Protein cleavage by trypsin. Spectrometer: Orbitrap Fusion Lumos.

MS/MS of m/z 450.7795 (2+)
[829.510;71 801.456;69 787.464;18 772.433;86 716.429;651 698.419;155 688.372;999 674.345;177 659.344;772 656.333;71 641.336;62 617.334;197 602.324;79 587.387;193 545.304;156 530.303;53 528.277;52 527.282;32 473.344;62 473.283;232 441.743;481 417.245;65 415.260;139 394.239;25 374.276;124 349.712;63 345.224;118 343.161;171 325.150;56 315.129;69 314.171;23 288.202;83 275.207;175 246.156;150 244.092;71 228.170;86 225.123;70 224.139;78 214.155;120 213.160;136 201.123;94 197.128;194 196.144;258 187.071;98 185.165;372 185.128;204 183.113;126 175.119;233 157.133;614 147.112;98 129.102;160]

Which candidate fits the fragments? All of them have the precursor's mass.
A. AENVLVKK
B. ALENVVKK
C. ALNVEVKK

Answer: B

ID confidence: 99%
Annotation: {"129.102": "y1-H2O", "147.112": "y1", "157.133": "a2", "185.128": "b2", "275.207": "y2", "314.171": "b3", "325.150": "internal ENV-H2O", "343.161": "internal ENV", "349.712": "y6-H2O 2+", "374.276": "y3", "415.260": "y7 2+", "473.344": "y4", "527.282": "b5", "587.387": "y5", "698.419": "y6-H2O", "716.429": "y6", "829.510": "y7"}
Apparently also in the isolation window: VIASQQVR, 2+, precursor 450.77. Ions: y1 175.119, b2 213.160, y4 530.303, y5 617.334, y6 688.372, y7 801.456